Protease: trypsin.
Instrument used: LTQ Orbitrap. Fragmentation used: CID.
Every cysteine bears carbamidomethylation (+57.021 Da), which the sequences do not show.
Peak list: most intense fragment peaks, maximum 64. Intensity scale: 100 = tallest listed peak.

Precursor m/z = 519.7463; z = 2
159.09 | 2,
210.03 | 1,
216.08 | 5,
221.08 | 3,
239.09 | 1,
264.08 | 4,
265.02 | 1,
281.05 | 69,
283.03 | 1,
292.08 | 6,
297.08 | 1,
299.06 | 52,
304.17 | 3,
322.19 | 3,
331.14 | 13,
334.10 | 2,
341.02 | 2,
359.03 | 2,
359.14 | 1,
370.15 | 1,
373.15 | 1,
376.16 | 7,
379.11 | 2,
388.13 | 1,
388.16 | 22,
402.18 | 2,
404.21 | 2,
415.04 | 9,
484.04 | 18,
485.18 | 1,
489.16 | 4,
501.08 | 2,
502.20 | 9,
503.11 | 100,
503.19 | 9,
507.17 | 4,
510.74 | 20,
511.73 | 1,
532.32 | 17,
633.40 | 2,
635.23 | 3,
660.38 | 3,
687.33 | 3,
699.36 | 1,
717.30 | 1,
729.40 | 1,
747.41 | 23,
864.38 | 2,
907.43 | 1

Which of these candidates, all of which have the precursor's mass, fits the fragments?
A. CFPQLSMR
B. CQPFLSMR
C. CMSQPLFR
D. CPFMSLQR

CMSQPLFR, listed as C.

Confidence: near certain
Fragment assignments:
- 264.08: a2
- 292.08: b2
- 322.19: y2
- 379.11: b3
- 489.16: b4-H2O
- 507.17: b4
- 510.74: p-H2O²⁺
- 532.32: y4
- 660.38: y5
- 717.30: b6
- 729.40: y6-H2O
- 747.41: y6
- 864.38: b7